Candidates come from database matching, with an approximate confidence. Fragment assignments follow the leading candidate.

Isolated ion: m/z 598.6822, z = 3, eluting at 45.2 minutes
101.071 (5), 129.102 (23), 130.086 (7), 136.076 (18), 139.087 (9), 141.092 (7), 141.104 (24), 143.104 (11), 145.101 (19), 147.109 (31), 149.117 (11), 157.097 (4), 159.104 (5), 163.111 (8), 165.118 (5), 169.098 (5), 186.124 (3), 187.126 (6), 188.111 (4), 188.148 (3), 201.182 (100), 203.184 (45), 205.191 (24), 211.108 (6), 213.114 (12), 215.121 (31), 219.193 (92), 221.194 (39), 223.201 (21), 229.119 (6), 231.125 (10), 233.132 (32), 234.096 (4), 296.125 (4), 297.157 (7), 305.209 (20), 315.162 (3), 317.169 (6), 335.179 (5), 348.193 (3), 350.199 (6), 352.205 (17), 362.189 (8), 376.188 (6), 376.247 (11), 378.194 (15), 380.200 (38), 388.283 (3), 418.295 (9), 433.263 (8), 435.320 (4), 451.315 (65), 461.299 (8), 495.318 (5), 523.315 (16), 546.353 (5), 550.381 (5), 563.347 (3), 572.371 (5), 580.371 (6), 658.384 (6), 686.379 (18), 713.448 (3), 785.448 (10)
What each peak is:
mz,ion
451.32,y1
550.38,y2
713.45,y3
376.25,b1
523.32,b2
686.38,b3
785.45,b4
495.32,a2
658.38,a3
101.07,imm Q
136.08,imm Y
305.21,whole tag
ID: [+304.2054]-AFYVPAQYVK[+304.2054]
Reliability: secure
Monoisotopic mass: 1793.0337 Da; Intensity explained: 19%; Cleavages seen: 7 of 9; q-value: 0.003; From protein: Rho GTPase-activating protein 12 (ARHGAP12, A0A452FZH1); Protein positions: 61-70; Residues whose order the peaks leave open: P5-Q7

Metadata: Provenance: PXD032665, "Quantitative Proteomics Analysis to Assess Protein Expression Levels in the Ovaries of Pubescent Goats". The material is from Capra hircus. Conditions of this sample: strain: Anhui white goat; material: ovary; itraq mix: prepubertal and pubertal ovaries. Protease: trypsin. Measured on Q Exactive HF.